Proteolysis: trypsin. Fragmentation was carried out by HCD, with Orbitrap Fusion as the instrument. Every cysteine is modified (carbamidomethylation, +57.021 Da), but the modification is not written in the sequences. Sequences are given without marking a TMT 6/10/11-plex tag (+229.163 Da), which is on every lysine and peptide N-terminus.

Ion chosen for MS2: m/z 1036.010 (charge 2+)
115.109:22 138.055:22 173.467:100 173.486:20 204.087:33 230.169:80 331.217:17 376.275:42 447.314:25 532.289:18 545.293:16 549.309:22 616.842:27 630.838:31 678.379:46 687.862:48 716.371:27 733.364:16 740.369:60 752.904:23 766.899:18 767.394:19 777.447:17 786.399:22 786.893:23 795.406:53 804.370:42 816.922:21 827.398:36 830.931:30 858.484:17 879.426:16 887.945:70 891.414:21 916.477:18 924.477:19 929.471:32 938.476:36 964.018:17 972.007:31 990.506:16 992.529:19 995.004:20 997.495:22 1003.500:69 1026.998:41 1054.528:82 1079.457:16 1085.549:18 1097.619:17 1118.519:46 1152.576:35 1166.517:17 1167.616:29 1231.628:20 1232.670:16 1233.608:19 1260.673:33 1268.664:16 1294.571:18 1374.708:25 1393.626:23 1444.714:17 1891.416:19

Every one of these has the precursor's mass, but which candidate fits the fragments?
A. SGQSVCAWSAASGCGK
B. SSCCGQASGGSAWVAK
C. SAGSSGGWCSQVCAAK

Candidate C.

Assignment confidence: 0.99
Ion assignments: 376.275 -> y1, 447.314 -> y2, 678.379 -> y4, 777.447 -> y5, 992.529 -> y7, 1152.576 -> y8, 532.289 -> b4, 733.364 -> b7, 1079.457 -> b9, 1166.517 -> b10, 1294.571 -> b11, 1393.626 -> b12, 1026.998 -> p-H2O²⁺, 230.169 -> intact tag